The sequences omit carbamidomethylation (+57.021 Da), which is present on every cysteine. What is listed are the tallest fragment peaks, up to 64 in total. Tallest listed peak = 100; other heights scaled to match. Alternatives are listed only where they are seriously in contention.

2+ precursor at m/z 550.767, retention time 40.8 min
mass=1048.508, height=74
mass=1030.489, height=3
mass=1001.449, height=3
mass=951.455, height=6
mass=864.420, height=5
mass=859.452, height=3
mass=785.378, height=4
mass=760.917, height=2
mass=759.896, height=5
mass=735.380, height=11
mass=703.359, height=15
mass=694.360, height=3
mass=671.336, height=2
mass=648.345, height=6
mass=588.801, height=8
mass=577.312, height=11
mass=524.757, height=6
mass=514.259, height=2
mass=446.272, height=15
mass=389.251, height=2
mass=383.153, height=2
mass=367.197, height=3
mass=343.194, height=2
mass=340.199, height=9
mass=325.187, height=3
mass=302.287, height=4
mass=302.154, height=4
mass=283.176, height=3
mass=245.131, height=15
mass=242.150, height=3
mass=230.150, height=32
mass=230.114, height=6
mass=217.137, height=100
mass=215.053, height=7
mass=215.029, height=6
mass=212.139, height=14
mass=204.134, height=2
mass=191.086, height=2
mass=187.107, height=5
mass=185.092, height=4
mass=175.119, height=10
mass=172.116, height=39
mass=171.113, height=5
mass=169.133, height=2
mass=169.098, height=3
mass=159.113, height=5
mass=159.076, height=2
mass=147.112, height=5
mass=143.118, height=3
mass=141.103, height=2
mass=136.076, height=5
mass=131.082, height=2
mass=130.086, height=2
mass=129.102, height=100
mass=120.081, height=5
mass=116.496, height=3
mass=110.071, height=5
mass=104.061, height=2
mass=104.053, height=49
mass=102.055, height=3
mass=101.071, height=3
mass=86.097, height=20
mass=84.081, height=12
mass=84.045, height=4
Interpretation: VSEN[+0.9840]GVFYGK - 55%
Precursor neutral mass: 1099.519 Da
Matched peaks: y1-H2O = 129.102 | Imm-K-NH3 = 84.081 | Imm-Y = 136.076 | a2 = 159.113 | Imm-F = 120.081 | b2 = 187.107 | y1 = 147.112 | y7 = 785.378 | Imm-E-H2O = 84.045 | y3 = 367.197 | y9 = 1001.449 | b2-H2O = 169.098 | Imm-E = 102.055 | y4 = 514.259 | y1-NH3 = 130.086 | y2 = 204.134

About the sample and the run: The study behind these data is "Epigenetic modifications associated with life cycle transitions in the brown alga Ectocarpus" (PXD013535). Sampled organism(s): Ectocarpus siliculosus. The sample: strain: Ec32; material: histones from isolated nuclei; extract: acid-extracted histones, SDS-PAGE gel band, protease digest. The enzyme used for digestion was trypsin. Instrument: Q Exactive HF-X, HCD.